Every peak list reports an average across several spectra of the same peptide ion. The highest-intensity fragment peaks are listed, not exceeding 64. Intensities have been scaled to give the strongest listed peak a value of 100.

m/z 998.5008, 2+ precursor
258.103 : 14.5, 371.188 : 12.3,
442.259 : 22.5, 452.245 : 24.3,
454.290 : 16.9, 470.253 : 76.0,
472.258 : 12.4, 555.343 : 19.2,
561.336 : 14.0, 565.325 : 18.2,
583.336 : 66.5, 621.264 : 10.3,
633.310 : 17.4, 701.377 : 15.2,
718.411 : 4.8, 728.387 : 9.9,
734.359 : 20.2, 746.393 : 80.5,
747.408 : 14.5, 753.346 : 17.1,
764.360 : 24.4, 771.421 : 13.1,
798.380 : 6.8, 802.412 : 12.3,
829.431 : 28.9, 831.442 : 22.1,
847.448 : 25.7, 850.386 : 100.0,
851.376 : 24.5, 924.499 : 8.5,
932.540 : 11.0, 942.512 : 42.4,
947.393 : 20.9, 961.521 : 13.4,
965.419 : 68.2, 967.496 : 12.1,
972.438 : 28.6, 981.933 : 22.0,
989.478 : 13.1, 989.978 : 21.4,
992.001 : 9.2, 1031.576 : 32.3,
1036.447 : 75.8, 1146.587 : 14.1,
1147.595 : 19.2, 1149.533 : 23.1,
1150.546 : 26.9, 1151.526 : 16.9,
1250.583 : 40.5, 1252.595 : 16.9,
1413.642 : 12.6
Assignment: EGALVLYTLADPSM(ox)AEATK
Conf.: very strong, 99%
PTMs: oxidation on M14 | Elemental formula: C87H142N20O31S | Calculated mass: 1994.9871 Da | Share of listed intensity explained: 75% | Cleavages seen: 10 of 18 | Species: Zea mays
Annotation:
* 258.10 = b(3)
* 371.19 = b(4)
* 442.26 = a(5)
* 452.25 = b(5)-H2O
* 470.25 = b(5)
* 555.34 = a(6)
* 565.33 = b(6)-H2O
* 583.34 = b(6)
* 718.41 = a(7)
* 728.39 = b(7)-H2O
* 746.39 = b(7)
* 747.41 = b(7)+i
* 753.35 = y(7)
* 829.43 = b(8)-H2O
* 847.45 = b(8)
* 850.39 = y(8)
* 851.38 = y(8)+i
* 942.51 = b(9)-H2O
* 947.39 = y(9)-H2O
* 965.42 = y(9)
* 989.48 = prec-H2O²⁺
* 989.98 = prec-NH3²⁺
* 1031.58 = b(10)
* 1036.45 = y(10)
* 1146.59 = b(11)
* 1147.60 = b(11)+i
* 1149.53 = y(11)
* 1150.55 = y(11)+i
* 1250.58 = y(12)
* 1413.64 = y(13)

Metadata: Taxonomy: Zea mays. Peptide fragmentation: CID.